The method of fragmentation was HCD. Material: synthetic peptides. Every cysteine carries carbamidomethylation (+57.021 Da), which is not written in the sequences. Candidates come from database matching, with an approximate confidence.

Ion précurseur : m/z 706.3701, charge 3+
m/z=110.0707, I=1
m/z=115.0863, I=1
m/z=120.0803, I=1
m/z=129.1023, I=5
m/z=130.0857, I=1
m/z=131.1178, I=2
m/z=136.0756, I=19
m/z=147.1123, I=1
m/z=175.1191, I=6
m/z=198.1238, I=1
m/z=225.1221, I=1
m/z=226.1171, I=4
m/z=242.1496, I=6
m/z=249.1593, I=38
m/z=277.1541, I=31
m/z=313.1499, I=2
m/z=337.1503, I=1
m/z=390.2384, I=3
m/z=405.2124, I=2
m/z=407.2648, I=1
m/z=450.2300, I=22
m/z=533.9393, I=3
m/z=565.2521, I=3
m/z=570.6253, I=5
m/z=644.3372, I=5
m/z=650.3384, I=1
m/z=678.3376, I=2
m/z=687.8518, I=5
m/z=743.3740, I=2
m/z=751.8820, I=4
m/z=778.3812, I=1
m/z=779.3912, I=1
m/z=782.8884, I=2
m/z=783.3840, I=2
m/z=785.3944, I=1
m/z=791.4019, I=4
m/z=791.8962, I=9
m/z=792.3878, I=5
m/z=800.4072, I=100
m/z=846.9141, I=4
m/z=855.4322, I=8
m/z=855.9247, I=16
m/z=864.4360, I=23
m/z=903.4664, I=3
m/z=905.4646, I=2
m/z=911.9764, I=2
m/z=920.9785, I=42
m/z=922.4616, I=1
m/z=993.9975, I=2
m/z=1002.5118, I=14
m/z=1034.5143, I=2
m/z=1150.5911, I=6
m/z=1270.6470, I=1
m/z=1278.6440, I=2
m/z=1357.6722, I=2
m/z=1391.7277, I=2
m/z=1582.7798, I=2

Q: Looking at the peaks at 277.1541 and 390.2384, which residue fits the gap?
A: The two peaks differ by 113.0843; this matches leucine or isoleucine (L/I), residue mass 113.0841.

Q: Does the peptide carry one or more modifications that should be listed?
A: No modifications to list.

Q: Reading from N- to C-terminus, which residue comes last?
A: That is arginine (R).

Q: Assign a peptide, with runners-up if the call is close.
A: {"IYIQPQSPREINIDSSTR": 0.99}

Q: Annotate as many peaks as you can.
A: immonium Y = 136.0756; y1+ = 175.1191; internal QP-CO = 198.1238; internal QP = 226.1171; internal IQ = 242.1496; a2+ = 249.1593; b2+ = 277.1541; internal PQS = 313.1499; b3+ = 390.2384; internal YIQ = 405.2124; y4+ = 450.2300; y5+ = 565.2521; y11++ = 644.3372; y6+ = 678.3376; y12++ = 687.8518; y13-NH3++ = 743.3740; y13++ = 751.8820; y14-H2O++ = 791.4019; y14-NH3++ = 791.8962; y7+ = 792.3878; y14++ = 800.4072; y15-H2O++ = 855.4322; y15-NH3++ = 855.9247; y15++ = 864.4360; y8+ = 905.4646; y16-H2O++ = 911.9764; y16++ = 920.9785; y17-NH3++ = 993.9975; y17++ = 1002.5118; y9+ = 1034.5143; y11-NH3+ = 1270.6470; y12-NH3+ = 1357.6722; y14-NH3+ = 1582.7798

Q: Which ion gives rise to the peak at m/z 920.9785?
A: It is y16++ at m/z 920.9785: the last 16 residues (IQPQSPREINIDSSTR), charge 2+.